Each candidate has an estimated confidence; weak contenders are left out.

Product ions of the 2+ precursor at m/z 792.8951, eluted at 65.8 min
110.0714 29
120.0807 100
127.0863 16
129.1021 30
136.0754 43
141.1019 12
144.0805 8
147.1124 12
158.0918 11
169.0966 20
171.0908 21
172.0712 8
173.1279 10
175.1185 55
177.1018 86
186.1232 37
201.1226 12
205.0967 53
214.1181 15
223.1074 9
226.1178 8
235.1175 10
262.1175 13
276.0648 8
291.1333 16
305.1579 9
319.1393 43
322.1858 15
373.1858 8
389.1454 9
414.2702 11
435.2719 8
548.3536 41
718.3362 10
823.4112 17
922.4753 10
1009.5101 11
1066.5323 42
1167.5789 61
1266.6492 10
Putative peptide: GFNVTGSVC[+57.0215]DLLFR
Reliability: almost certain
Could also be: n/a
Modifications: carbamidomethylation on C9 | Chemical formula: C70H109N19O21S | Monoisotopic mass: 1583.7766 Da | Error: -0.6 ppm | Intensity explained: 71% | Backbone bonds with an ion: 11 of 13 | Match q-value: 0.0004 | Measured neutral mass: 1583.776 Da
Marked peaks: 120.0807 F immonium; 158.0918 y1-NH3; 173.1279 int VT-CO; 175.1185 y1; 177.1018 a2; 186.1232 int NV-CO; 201.1226 int VT; 205.0967 b2; 214.1181 int NV; 262.1175 int FN; 276.0648 int C[+57.0215]D; 305.1579 y2-NH3; 319.1393 b3; 322.1858 y2; 389.1454 int C[+57.0215]DL; 435.2719 y3; 548.3536 y4; 823.4112 y6; 922.4753 y7; 1009.5101 y8; 1066.5323 y9; 1167.5789 y10; 1266.6492 y11

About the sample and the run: Digestion was done with trypsin. The fragmentation method was HCD.